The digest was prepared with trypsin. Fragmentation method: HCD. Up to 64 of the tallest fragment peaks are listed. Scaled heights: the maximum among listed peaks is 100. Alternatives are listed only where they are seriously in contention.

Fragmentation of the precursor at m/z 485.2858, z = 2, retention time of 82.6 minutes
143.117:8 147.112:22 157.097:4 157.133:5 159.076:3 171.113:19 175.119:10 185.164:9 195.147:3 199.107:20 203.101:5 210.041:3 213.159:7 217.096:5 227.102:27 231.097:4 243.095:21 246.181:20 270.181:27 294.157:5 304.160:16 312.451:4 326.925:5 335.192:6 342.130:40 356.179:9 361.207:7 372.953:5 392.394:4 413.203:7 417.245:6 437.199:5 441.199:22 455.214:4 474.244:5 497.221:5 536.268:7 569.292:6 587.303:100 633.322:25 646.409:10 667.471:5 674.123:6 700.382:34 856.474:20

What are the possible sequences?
{"LGVLPEDVK": "99%"}

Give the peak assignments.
{"a(2)": 143.117, "y(1)": 147.112, "internal GV": 157.097, "b(2)": 171.113, "internal VL-CO": 185.164, "internal PE-CO": 199.107, "internal VL": 213.159, "internal PE": 227.102, "y(2)": 246.181, "b(3)": 270.181, "y(5)++": 294.157, "internal PED": 342.130, "y(3)": 361.207, "internal PEDV": 441.199, "internal LPED": 455.214, "y(5)-H2O": 569.292, "y(5)": 587.303, "y(6)": 700.382, "y(8)": 856.474}

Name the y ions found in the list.
y1, y2, y3, y5, y6 and y8.

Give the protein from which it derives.
DNA topoisomerase (ATP-hydrolyzing) (B9G79_04915, A0A1Z3N696, Bdellovibrio bacteriovorus), residues 294 to 302; the same sequence is also encoded elsewhere (other genes: 2).

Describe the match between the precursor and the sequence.
The error is +2.9 ppm, given a calculated m/z of 485.2844.